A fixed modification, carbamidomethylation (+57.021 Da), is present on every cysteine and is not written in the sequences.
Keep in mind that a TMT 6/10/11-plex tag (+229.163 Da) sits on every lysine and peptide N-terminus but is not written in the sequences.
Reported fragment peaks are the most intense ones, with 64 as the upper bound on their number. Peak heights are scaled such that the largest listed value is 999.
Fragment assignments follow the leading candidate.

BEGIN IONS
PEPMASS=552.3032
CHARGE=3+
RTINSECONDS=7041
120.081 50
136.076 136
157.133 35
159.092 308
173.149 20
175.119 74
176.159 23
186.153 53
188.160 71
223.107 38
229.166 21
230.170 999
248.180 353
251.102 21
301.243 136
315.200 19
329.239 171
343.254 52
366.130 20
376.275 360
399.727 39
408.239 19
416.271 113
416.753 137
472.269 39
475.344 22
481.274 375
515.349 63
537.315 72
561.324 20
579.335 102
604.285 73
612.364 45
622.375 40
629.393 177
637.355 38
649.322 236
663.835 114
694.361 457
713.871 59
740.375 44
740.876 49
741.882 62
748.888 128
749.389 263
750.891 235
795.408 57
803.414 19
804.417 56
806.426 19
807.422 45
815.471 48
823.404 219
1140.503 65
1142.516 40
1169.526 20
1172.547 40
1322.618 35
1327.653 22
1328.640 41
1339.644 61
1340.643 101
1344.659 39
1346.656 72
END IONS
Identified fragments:
376.275	y1 +K
416.753	y4^2+ +WNR
481.274	y5^2+ +E
663.835	y8^2+ +SYD
329.239	b1 +V
416.271	b2 +S
579.335	b3 +Y
694.361	b4 +D
823.404	b5 +E
515.349	y2-NH3
629.393	y3-NH3
315.200	y3-NH3^2+
815.471	y4-NH3
408.239	y4-NH3^2+
472.269	y5-H2O^2+
561.324	b3-H2O
301.243	a1
795.408	a5
223.107	SY-CO internal
251.102	SY internal
366.130	SYD internal
136.076	imm Y
159.092	imm W
230.170	whole tag
Best hit: VSYDEWNRK
Est. probability: 99%
Close rivals: none close
Modifications: only the fixed ones
Theoretical neutral mass: 1653.8881 Da
Bond coverage: 6 of 8
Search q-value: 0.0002
Protein: Glycogen debranching enzyme (AGL, P35573)
Position in protein: 1322-1330
Species: Homo sapiens
Precursor neutral mass: 1653.888 Da

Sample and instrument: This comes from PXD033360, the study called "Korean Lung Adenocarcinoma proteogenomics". Source species: Homo sapiens. Sample conditions: material: lung tissue; clinical group: never-smoker lung adenocarcinoma without EGFR or ALK alteration; extract: tryptic peptides, high-pH reversed-phase fraction, global proteome; fraction: 24. Peptides were produced with trypsin as the protease. Peptides were fragmented with HCD and the spectra were recorded on Q Exactive.